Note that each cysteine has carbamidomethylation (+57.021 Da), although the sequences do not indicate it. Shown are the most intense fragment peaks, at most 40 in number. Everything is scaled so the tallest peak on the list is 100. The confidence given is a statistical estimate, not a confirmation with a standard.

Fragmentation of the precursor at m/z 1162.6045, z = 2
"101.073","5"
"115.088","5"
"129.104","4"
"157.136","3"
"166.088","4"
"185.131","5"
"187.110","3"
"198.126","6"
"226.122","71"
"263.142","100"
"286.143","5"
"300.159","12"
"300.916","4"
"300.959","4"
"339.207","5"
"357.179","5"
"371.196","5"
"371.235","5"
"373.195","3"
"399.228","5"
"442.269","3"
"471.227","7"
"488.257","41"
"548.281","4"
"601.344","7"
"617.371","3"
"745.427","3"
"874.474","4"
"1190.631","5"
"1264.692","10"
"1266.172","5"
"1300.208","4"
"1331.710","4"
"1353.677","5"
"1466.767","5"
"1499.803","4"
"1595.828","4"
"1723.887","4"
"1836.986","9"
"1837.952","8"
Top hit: DKLLFQESTQYLEQLPQPF (0.99)
PTMs: none
Chemical formula: C108H162N24O33
Calculated mass: 2323.1736 Da
Cleavages seen: 11 of 18
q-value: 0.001
Protein match: LTA synthase family protein (RAK27_01145, A0AAW9K4K4)
Protein positions: 399-417
Neutral mass: 2323.194 Da
Specificity: one end was not made by the enzyme
Residues the ladder does not order: D1-F5, S8-Q10, P16-Q17
Peak annotations: 101.073 -> Q immonium, 166.088 -> y1, 226.122 -> b2-H2O, 263.142 -> y2, 339.207 -> b3-H2O, 371.196 -> int LEQ, 471.227 -> y4-NH3, 488.257 -> y4, 601.344 -> y5, 617.371 -> b5, 745.427 -> b6, 874.474 -> b7, 1190.631 -> b10, 1353.677 -> b11, 1466.767 -> b12, 1595.828 -> b13, 1723.887 -> b14, 1836.986 -> b15

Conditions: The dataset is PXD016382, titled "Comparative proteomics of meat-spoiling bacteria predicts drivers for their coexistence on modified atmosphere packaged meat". Sample details: material: bacterial cells; medium: meat simulation medium; time: exponential growth phase. Enzymatic digestion was performed using trypsin. The peptide ions were fragmented by HCD; the mass spectrometer was Q Exactive HF-X.